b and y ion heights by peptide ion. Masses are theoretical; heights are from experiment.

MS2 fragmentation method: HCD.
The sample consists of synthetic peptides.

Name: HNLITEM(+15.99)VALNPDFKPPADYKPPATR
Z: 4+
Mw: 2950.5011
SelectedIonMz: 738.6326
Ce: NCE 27
mz_values: [175.119, 252.109, 271.158, 276.167, 335.206, 354.687, 365.193, 416.737, 428.205, 444.257, 477.739, 496.605, 513.258, 541.309, 558.296, 567.298, 569.800, 579.325, 605.313, 606.822, 643.007, 666.686, 669.404, 670.870, 699.709, 708.367, 744.404, 748.721, 791.735, 801.917, 804.407, 806.395, 825.418, 832.468, 850.444, 855.403, 863.112, 900.807, 907.465, 926.470, 938.821, 947.495, 954.471, 964.007, 999.526, 1018.532, 1025.508, 1049.060, 1060.528, 1115.584, 1138.593, 1142.059, 1206.107, 1212.637, 1252.635, 1254.633]
intensity_values: [1.7, 9.3, 15.4, 3.2, 1.7, 1.0, 4.8, 14.7, 25.5, 3.0, 35.0, 2.2, 42.8, 50.4, 2.1, 32.2, 6.1, 4.9, 17.9, 50.9, 6.1, 4.7, 2.0, 5.0, 2.1, 9.9, 11.7, 2.8, 1.1, 8.5, 1.2, 1.9, 4.4, 6.4, 100.0, 31.8, 3.5, 2.3, 44.6, 2.1, 4.0, 3.8, 16.6, 23.3, 10.5, 1.7, 33.5, 2.8, 7.3, 2.3, 12.2, 1.9, 1.3, 22.9, 10.4, 1.9]
label: ["y1", "b2", "y5++", "y2", "y6++", "b6++", "b3", "y7++", "b7++", "y4", "b8++", "y13+++", "b9++", "y5", "y10++", "y15+++", "b10++", "b5", "y16+++", "y11++", "y17+++", "y18+++", "y6", "y12++", "y19+++", "b6", "y13++", "y20+++", "y21+++", "y14++", "b21+++", "b14++", "y22+++", "y7", "y15++", "b7", "y23+++", "y24+++", "y16++", "b25+++", "y25+++", "y8", "b8", "y17++", "y18++", "y9", "b9", "y19++", "b19++", "y10", "b10", "b20++", "b21++", "y11", "b11", "b22++"]

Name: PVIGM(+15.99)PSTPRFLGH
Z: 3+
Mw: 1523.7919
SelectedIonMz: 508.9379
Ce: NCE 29
mz_values: [156.077, 197.128, 213.098, 310.213, 326.182, 363.706, 367.234, 414.230, 457.746, 473.251, 506.272, 514.269, 526.781, 579.790, 600.316, 608.301, 611.322, 629.352, 656.858, 664.843, 685.368, 698.354, 714.377, 726.405, 827.452, 914.484, 1011.537, 1215.594]
intensity_values: [42.5, 100.0, 15.9, 10.7, 1.9, 2.7, 4.5, 1.7, 1.6, 1.5, 84.2, 6.9, 1.1, 16.5, 1.4, 44.7, 1.3, 1.3, 1.7, 82.3, 7.2, 0.7, 15.5, 21.4, 5.4, 5.1, 62.1, 2.9]
label: ["y1", "b2", "y2", "b3", "y3", "y6++", "b4", "y7++", "y8++", "y4", "y9++", "b5", "b10++", "y10++", "b11++", "y11++", "b6", "y5", "b12++", "y12++", "b13++", "b7", "y13++", "y6", "y7", "y8", "y9", "y11"]

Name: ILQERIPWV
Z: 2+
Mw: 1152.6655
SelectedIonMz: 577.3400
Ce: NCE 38
mz_values: [118.086, 227.175, 304.166, 320.692, 355.234, 401.218, 464.256, 484.277, 514.302, 640.378, 670.404, 753.462, 799.446, 850.515, 927.505, 1036.594, 1040.589]
intensity_values: [9.6, 15.2, 13.0, 8.0, 5.2, 24.0, 1.1, 1.9, 1.8, 74.4, 13.4, 20.9, 32.4, 1.1, 100.0, 4.5, 31.7]
label: ["y1", "b2", "y2", "b5++", "b3", "y3", "y7++", "b4", "y4", "b5", "y5", "b6", "y6", "b7", "y7", "b8", "y8"]

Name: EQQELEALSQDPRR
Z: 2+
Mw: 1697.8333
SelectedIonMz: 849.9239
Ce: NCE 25
mz_values: [175.119, 258.108, 428.273, 471.759, 515.210, 543.300, 592.823, 628.294, 657.344, 721.373, 757.336, 758.390, 785.403, 828.373, 871.474, 941.457, 942.512, 1028.490, 1156.548, 1271.575]
intensity_values: [8.1, 1.1, 100.0, 1.2, 1.4, 1.4, 5.5, 3.0, 0.9, 5.3, 7.8, 3.9, 19.7, 10.0, 1.4, 12.4, 9.3, 3.7, 1.4, 23.3]
label: ["y1", "b2", "y3", "y8++", "b4", "y4", "y10++", "b5", "y11++", "y12++", "b6", "y6", "y13++", "b7", "y7", "b8", "y8", "b9", "b10", "b11"]

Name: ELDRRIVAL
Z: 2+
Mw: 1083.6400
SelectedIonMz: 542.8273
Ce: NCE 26
mz_values: [132.102, 203.139, 335.685, 364.250, 392.227, 421.764, 441.761, 477.280, 478.306, 571.393]
intensity_values: [4.3, 9.4, 3.8, 100.0, 3.8, 3.9, 7.7, 17.4, 29.0, 4.3]
label: ["y1", "y2", "b5++", "y6++", "b6++", "y7++", "b7++", "b8++", "y8++", "y5"]

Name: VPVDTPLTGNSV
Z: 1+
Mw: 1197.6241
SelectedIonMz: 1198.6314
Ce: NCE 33
mz_values: [197.128, 205.118, 296.197, 319.161, 376.183, 411.224, 477.230, 512.271, 590.314, 609.324, 687.367, 722.408, 788.415, 823.456, 880.477, 994.520, 1081.552, 1099.563]
intensity_values: [24.7, 1.6, 6.3, 1.9, 1.1, 22.9, 17.9, 38.6, 3.9, 11.3, 100.0, 16.2, 10.7, 4.8, 3.6, 5.0, 6.3, 6.3]
label: ["b2", "y2", "b3", "y3", "y4", "b4", "y5", "b5", "y6", "b6", "y7", "b7", "y8", "b8", "b9", "b10", "b11", "y11"]

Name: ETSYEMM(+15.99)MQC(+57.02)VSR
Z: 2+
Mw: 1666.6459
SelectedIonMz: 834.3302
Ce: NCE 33
mz_values: [175.119, 231.098, 262.151, 318.130, 361.219, 464.196, 481.193, 521.250, 529.716, 594.237, 610.235, 649.309, 675.769, 780.349, 927.385, 1058.425, 1187.468, 1350.531, 1437.563]
intensity_values: [28.5, 18.7, 67.6, 11.8, 24.4, 5.8, 6.8, 72.6, 7.0, 4.0, 5.0, 67.0, 2.5, 100.0, 52.4, 61.8, 45.9, 10.0, 8.4]
label: ["y1", "b2", "y2", "b3", "y3", "y7++", "b4", "y4", "y8++", "y9++", "b5", "y5", "y10++", "y6", "y7", "y8", "y9", "y10", "y11"]

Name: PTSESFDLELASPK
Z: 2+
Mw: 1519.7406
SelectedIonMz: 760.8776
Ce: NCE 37
mz_values: [147.113, 199.108, 244.166, 286.140, 331.198, 402.235, 415.182, 502.214, 515.319, 644.361, 757.445, 764.310, 872.472, 877.394, 1006.436, 1019.541, 1106.573, 1235.615, 1322.647, 1423.695]
intensity_values: [23.9, 51.6, 100.0, 14.2, 70.1, 24.1, 12.7, 9.9, 43.1, 21.9, 29.3, 15.9, 32.5, 3.9, 9.2, 24.2, 38.3, 13.1, 35.6, 18.3]
label: ["y1", "b2", "y2", "b3", "y3", "y4", "b4", "b5", "y5", "y6", "y7", "b7", "y8", "b8", "b9", "y9", "y10", "y11", "y12", "y13"]

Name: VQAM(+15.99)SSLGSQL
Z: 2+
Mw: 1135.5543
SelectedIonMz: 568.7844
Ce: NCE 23
mz_values: [132.102, 228.134, 260.160, 299.171, 347.193, 404.214, 446.207, 517.298, 533.239, 604.330, 620.271, 691.362, 733.355, 790.376, 838.398, 877.408, 909.435, 1005.467]
intensity_values: [100.0, 79.8, 96.7, 22.5, 21.8, 47.0, 57.2, 35.9, 24.0, 23.2, 36.4, 18.3, 87.0, 75.0, 27.0, 48.4, 22.6, 59.0]
label: ["y1", "b2", "y2", "b3", "y3", "y4", "b4", "y5", "b5", "y6", "b6", "y7", "b7", "b8", "y8", "b9", "y9", "b10"]

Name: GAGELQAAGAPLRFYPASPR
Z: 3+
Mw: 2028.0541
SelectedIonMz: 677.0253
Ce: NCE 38
mz_values: [129.066, 175.119, 186.087, 272.172, 315.130, 359.204, 428.214, 430.241, 497.267, 527.294, 602.335, 637.854, 666.365, 690.357, 701.883, 737.402, 801.431, 837.425, 857.973, 922.494, 951.005]
intensity_values: [17.1, 10.3, 21.2, 11.0, 17.5, 4.0, 5.2, 1.3, 4.8, 25.9, 17.5, 6.3, 41.8, 11.0, 65.4, 100.0, 79.3, 17.1, 41.8, 3.5, 11.0]
label: ["b2", "y1", "b3", "y2", "b4", "y3", "b5", "y4", "y8++", "y5", "y10++", "y11++", "y12++", "y6", "y13++", "y14++", "y15++", "y7", "y16++", "y17++", "y18++"]

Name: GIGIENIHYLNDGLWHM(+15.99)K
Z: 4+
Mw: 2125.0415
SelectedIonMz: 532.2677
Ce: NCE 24
mz_values: [147.113, 171.113, 228.134, 294.148, 309.147, 341.218, 394.200, 431.207, 451.713, 470.261, 508.735, 552.937, 565.277, 595.951, 617.286, 633.645, 646.808, 652.653, 690.347, 715.338, 730.370, 771.880, 787.392, 828.901, 893.422, 902.419, 1016.462, 1339.664]
intensity_values: [2.2, 23.1, 2.6, 1.4, 2.0, 0.8, 6.4, 2.3, 0.8, 0.6, 1.4, 1.7, 1.6, 13.1, 6.7, 5.6, 2.6, 100.0, 0.8, 7.4, 0.6, 1.8, 1.1, 6.1, 15.7, 0.8, 1.5, 0.7]
label: ["y1", "b2", "b3", "y2", "y4++", "b4", "y6++", "y3", "y7++", "b5", "y8++", "y13+++", "y9++", "y14+++", "y4", "y15+++", "y10++", "y16+++", "y17+++", "y11++", "y5", "y12++", "y6", "y13++", "y14++", "y7", "y8", "b12"]

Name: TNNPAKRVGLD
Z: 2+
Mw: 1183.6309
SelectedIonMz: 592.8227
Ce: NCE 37
mz_values: [134.045, 216.098, 247.129, 304.150, 330.141, 379.730, 391.717, 403.219, 428.256, 469.762, 485.277, 526.304, 542.299, 559.320, 687.415, 758.452, 855.505, 881.495, 938.517, 969.548, 1083.591]
intensity_values: [4.8, 64.3, 4.8, 1.6, 12.5, 2.0, 2.3, 1.8, 43.9, 1.9, 18.1, 1.5, 9.3, 17.9, 18.7, 20.3, 100.0, 1.0, 1.3, 23.5, 1.4]
label: ["y1", "b2", "y2", "y3", "b3", "y7++", "b7++", "y4", "y8++", "b9++", "y9++", "b10++", "y10++", "y5", "y6", "y7", "y8", "b8", "b9", "y9", "y10"]